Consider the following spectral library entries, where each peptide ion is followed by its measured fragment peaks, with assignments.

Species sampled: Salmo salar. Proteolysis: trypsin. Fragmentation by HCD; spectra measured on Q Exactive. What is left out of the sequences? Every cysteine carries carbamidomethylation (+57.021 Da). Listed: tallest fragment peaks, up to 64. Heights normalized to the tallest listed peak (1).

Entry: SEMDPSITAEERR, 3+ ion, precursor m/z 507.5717
102.0554 (0.03) imm(E)
104.0533 (0.04) imm(M)
112.0874 (0.02) imm(R-NH3)
120.0812 (0.07)
126.0552 (0.16)
129.1024 (0.04)
136.0758 (0.14)
144.0657 (0.04)
145.0605 (0.02)
153.0659 (0.02)
154.0498 (0.16)
157.0974 (0.04) internal-PS-CO
167.0817 (0.05) internal-PS-H2O
171.0766 (0.14)
172.0617 (0.03)
173.1280 (0.02) internal-SI-CO
175.1192 (0.15) y(1)
185.0923 (0.06) internal-PS
189.0869 (0.46) a(2)
197.1284 (0.02)
199.0706 (0.02) b(2)-H2O
201.1238 (0.02) internal-SI
216.0983 (0.03)
217.0821 (0.28) b(2)
233.1644 (0.06)
247.0744 (0.02) internal-MD
269.4179 (0.02)
271.8773 (0.02)
280.1653 (0.03)
282.1085 (0.02)
296.1228 (0.02)
313.1496 (0.03)
325.0031 (0.02)
331.2191 (0.08) y(2)
332.1638 (0.02)
353.5238 (0.03)
381.1982 (0.03) y(6)++
437.7423 (0.02) y(7)++
460.2629 (0.03) y(3)
481.2557 (0.04) y(8)++
512.4059 (0.02)
520.7746 (0.05) y(9)-H2O++
521.2756 (0.09) y(9)-NH3++
529.7836 (1.00) y(9)++
529.8651 (0.04)
572.2771 (0.02) y(4)-NH3
587.2932 (0.07) y(10)++
643.3135 (0.02) y(5)-NH3
652.8180 (0.11) y(11)++
710.4664 (0.02)
744.3577 (0.03) y(6)-NH3
752.4212 (0.03)
761.3816 (0.02) y(6)
838.5443 (0.02)
902.4555 (0.02)
1019.2195 (0.02)
Confidence: 0.99

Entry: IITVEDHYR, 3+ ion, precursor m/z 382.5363
101.0714 (0.11)
102.0553 (0.04) imm(E)
104.0532 (0.07)
110.0717 (0.19) imm(H)
114.0915 (0.03)
120.0810 (0.12)
128.1070 (0.05)
129.1024 (0.22)
130.0654 (0.03)
130.0864 (0.10)
132.0810 (0.04)
136.0756 (0.10) imm(Y)
142.1228 (0.04)
147.1127 (0.26)
155.1184 (0.04)
157.1336 (0.07)
159.0916 (0.09)
159.1128 (0.61)
170.0598 (0.06)
173.1285 (1.00)
175.1188 (0.16) y(1)
183.1127 (0.05)
187.1079 (0.15)
187.1441 (0.10)
197.1288 (0.04)
199.1805 (0.41) a(2)
201.1233 (0.20)
202.0709 (0.12)
215.1391 (0.04)
227.1754 (0.05) b(2)
229.1181 (0.02)
233.1647 (0.08)
238.1235 (0.04) y(3)++
244.1651 (0.06)
251.1504 (0.04)
262.1405 (0.02)
275.1241 (0.03)
291.6664 (0.03)
294.1815 (0.11)
295.6382 (0.03) y(4)++
301.1295 (0.09)
338.1824 (0.09) y(2)
351.1541 (0.09) y(5)-H2O++
360.1578 (0.05) y(5)++
364.1258 (0.02)
370.1981 (0.03)
371.2006 (0.03)
376.1853 (0.02)
407.2659 (0.26)
409.6925 (0.10) y(6)++
414.2138 (0.03)
451.2120 (0.02) y(7)-H2O++
460.2164 (0.06) y(7)++
475.2412 (0.28) y(3)
506.3343 (0.03)
562.2723 (0.03)
576.2982 (0.03)
579.2816 (0.03)
590.2683 (0.13) y(4)
631.3981 (0.04)
701.2999 (0.05) y(5)-H2O
719.3109 (0.39) y(5)
818.3781 (0.09) y(6)
919.4254 (0.05) y(7)
Confidence: 0.99

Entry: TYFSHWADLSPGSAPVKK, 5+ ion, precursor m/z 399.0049
101.0709 (0.06)
110.0713 (0.13) imm(H)
120.0807 (0.29) imm(F)
121.0683 (0.04)
127.0863 (0.06) internal-PG-CO
129.1021 (0.67) y(1)-H2O
130.0649 (0.06)
130.0861 (0.18) y(1)-NH3
131.0811 (0.04)
136.0754 (0.28) imm(Y)
147.1125 (0.27) y(1)
155.0812 (0.18) internal-PG
159.0913 (0.09) imm(W)
169.1332 (0.14) internal-PV-CO
173.1283 (0.04) internal-LS-CO
192.1016 (0.06)
193.0970 (0.04)
197.1279 (0.13) internal-PV
198.0869 (0.06)
201.1225 (0.06) internal-LS
219.1116 (0.04)
224.1020 (0.06) internal-SPG-H2O
225.0977 (0.08) internal-SH
228.1707 (0.06) internal-VK
233.1646 (0.07)
236.1674 (0.10) y(4)++
237.1228 (1.00) a(2)
242.1133 (0.12) internal-SPG
257.1954 (0.07) y(2)-H2O
261.8284 (0.45) y(8)+++
265.1176 (0.18) b(2)
267.1448 (0.05)
271.6855 (0.05) y(5)++
275.2075 (0.17) y(2)
283.1422 (0.03)
285.1552 (0.04)
295.1400 (0.11)
306.1958 (0.04) y(6)-H2O++
313.1496 (0.18) internal-PGSA
324.1430 (0.03) internal-HW
325.2234 (0.16) internal-PVK
343.7140 (0.10) y(7)++
354.1548 (0.05) internal-FSH-H2O
372.1646 (0.08) internal-FSH
374.2760 (0.04) y(3)
383.2377 (0.07) y(8)-H2O++
386.2126 (0.03)
392.2391 (0.55) y(8)++
410.2018 (0.04) internal-PGSAP
411.1811 (0.04)
467.7246 (0.05)
471.3290 (0.24) y(4)
510.2089 (0.11) internal-HWAD
542.3650 (0.07) y(5)
558.2430 (0.04) internal-FSHW
597.2427 (0.09)
629.3954 (0.08) y(6)
686.4181 (0.27) y(7)
744.3077 (0.27)
821.3528 (0.05)
822.3560 (0.07) b(6)
893.3825 (0.04)
907.3690 (0.04)
1008.4180 (0.25) b(8)
Confidence: 0.99

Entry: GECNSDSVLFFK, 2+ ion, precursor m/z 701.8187
102.0549 (0.08) imm(E)
110.3738 (0.04)
116.0165 (0.08)
120.0809 (0.28) imm(F)
124.0398 (0.08)
127.0504 (0.05)
129.1017 (0.23) y(1)-H2O
130.0861 (0.25) y(1)-NH3
133.0428 (1.00) imm(C(cam))
133.0524 (0.08)
136.0753 (0.05)
141.0658 (0.35)
144.8002 (0.06)
147.1126 (0.48) y(1)
156.0746 (0.06)
159.0763 (0.45) a(2)
184.0714 (0.13)
187.0710 (0.39) b(2)
204.0976 (0.12)
213.0324 (0.05)
230.0585 (0.14)
238.5866 (0.06)
258.0541 (0.13)
261.1597 (0.12) internal-LF
267.1471 (0.09)
275.0801 (0.20) internal-CN
276.1666 (0.05)
294.1802 (0.64) y(2)
300.1906 (0.05) internal-SVL
302.1342 (0.06) internal-DSV
337.4814 (0.05)
347.0999 (0.11) b(3)
382.2795 (0.05)
392.0627 (0.05)
441.2491 (0.49) y(3)
460.1112 (0.11)
554.3347 (0.34) y(4)
591.7587 (0.09)
599.7761 (0.08) y(10)-H2O++
600.2728 (0.11) y(10)-NH3++
653.4031 (0.11) y(5)
733.3392 (0.05)
740.4291 (0.18) y(6)
855.4545 (0.23) y(7)
942.4872 (0.23) y(8)
1039.4989 (0.07) y(9)-NH3
1056.5210 (0.14) y(9)
1057.5413 (0.06)
1115.2830 (0.06)
1448.6428 (0.07)
Confidence: 0.99

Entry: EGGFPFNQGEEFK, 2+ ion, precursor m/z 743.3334
102.0557 (0.03) a(1)
110.0715 (0.10)
115.0865 (0.04)
120.0808 (1.00) imm(F)
129.1021 (0.18) y(1)-H2O
130.0862 (0.06) y(1)-NH3
136.0757 (0.15)
141.0654 (0.04)
141.1029 (0.05)
147.1129 (0.13) y(1)
155.0814 (0.05)
159.0912 (0.05)
166.0869 (0.04)
169.0608 (0.13) b(2)-H2O
169.1339 (0.03)
171.0770 (0.04)
171.1488 (0.10)
173.1286 (0.03)
175.1187 (0.08)
177.1027 (0.20)
185.0912 (0.03)
187.0714 (0.05) b(2)
198.0874 (0.22)
199.1441 (0.08)
199.1799 (0.09)
217.1335 (0.19) internal-FP-CO
226.0821 (0.07) b(3)-H2O
226.1185 (0.04)
227.1757 (0.04)
243.1093 (0.05) internal-NQ
244.0926 (0.25) b(3)
245.1287 (0.10) internal-FP
279.1309 (0.03)
281.0986 (0.03)
285.6710 (0.05)
294.1814 (0.09) y(2)
299.0627 (0.04)
301.0589 (0.03)
345.1558 (0.14)
359.1695 (0.07) internal-PFN
363.1660 (0.14)
370.7060 (0.07)
373.1528 (0.06) b(4)-H2O
376.1955 (0.03)
396.1683 (0.03)
405.2117 (0.03) y(3)-H2O
487.2316 (0.04) internal-PFNQ
540.2432 (0.04)
548.2568 (0.21) y(9)++
570.3328 (0.03)
593.7196 (0.03)
609.2841 (0.11) y(5)
720.3264 (0.03) y(6)-NH3
722.3325 (0.03)
737.3475 (0.04) y(6)
740.4039 (0.14)
836.3929 (0.05)
851.3914 (0.15) y(7)
959.9062 (0.04)
998.4499 (0.10) y(8)
1058.9208 (0.03)
1078.4722 (0.04)
1095.5118 (0.31) y(9)
1102.5024 (0.04)
Confidence: 0.99